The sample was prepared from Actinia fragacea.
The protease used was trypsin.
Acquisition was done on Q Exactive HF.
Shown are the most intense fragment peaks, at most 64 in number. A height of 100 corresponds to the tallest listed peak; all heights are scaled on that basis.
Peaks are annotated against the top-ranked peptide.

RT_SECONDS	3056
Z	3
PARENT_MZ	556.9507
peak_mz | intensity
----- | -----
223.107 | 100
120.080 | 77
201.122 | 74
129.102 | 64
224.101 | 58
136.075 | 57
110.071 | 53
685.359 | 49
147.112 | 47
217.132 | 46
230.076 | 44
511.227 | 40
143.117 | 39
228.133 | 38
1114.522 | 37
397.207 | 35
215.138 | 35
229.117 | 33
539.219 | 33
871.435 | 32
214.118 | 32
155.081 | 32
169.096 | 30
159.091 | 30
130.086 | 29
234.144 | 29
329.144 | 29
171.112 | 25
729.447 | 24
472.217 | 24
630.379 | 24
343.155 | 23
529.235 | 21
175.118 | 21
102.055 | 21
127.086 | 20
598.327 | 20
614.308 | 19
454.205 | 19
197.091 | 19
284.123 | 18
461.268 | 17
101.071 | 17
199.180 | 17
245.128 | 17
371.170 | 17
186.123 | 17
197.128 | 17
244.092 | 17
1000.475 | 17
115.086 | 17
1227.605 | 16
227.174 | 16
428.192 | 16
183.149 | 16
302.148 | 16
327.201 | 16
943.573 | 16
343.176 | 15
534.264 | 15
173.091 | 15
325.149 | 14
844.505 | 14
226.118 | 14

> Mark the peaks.
y1 +K 147.11
y2 +S 234.14
y4 +NL 461.27
y5 +H 598.33
y6 +S 685.36
y7 +W 871.44
y8 +E 1000.48
y9 +N 1114.52
y10 +L 1227.61
y10²⁺ 614.31
b2 +VN 214.12
b3 +D 329.14
y1-H2O 129.10
y1-NH3 130.09
b2-NH3 197.09
a2 186.12
immonium E 102.06
immonium H 110.07
immonium W 159.09

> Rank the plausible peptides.
VNDILNEWSHNLSK
Assignment confidence: 99%

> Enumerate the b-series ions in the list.
b2 and b3.